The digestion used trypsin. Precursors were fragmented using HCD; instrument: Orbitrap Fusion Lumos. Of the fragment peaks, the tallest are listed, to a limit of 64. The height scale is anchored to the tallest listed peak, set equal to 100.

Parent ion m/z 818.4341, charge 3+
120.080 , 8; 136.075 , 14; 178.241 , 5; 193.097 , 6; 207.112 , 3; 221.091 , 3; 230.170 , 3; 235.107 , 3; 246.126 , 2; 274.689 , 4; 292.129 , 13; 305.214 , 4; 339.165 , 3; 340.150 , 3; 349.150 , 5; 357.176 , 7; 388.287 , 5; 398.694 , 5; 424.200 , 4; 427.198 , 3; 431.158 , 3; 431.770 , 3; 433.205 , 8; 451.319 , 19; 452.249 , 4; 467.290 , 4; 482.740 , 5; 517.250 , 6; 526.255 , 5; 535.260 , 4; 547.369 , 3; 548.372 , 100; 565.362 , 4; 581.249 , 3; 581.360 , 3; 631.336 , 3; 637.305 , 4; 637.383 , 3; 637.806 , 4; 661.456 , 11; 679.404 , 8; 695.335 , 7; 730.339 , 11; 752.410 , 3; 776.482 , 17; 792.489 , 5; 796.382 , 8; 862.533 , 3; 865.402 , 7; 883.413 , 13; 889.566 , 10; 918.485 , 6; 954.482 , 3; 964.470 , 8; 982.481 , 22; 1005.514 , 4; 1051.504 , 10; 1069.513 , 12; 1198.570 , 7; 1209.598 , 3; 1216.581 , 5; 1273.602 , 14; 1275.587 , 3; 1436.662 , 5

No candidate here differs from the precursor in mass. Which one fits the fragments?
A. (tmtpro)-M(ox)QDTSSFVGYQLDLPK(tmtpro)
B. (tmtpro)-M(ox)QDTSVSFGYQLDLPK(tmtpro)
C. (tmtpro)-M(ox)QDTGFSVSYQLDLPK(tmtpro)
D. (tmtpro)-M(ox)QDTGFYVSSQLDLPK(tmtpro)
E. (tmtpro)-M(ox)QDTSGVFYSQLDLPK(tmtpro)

Result: B, (tmtpro)-M(ox)QDTSVSFGYQLDLPK(tmtpro).

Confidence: firm, 99%
Marked peaks: {"immonium F": 120.080, "immonium Y": 136.075, "internal GY-CO": 193.097, "internal SF-CO": 207.112, "internal GY": 221.091, "internal SF": 235.107, "y2^2+": 274.689, "internal YQ": 292.129, "intact tag": 305.214, "internal GYQ": 349.150, "internal QLD": 357.176, "y1": 451.319, "b1": 452.249, "y2": 548.372, "b3-CH4SO": 631.336, "y3": 661.456, "b3": 695.335, "y4": 776.482, "b4": 796.382, "b5-H2O": 865.402, "b5": 883.413, "y5": 889.566, "b6-CH4SO": 918.485, "a6": 954.482, "b6-H2O": 964.470, "b6": 982.481, "b7-CH4SO": 1005.514, "b7-H2O": 1051.504, "b7": 1069.513, "b8-H2O": 1198.570, "b9-CH4SO": 1209.598, "b8": 1216.581, "b9": 1273.602, "b10": 1436.662}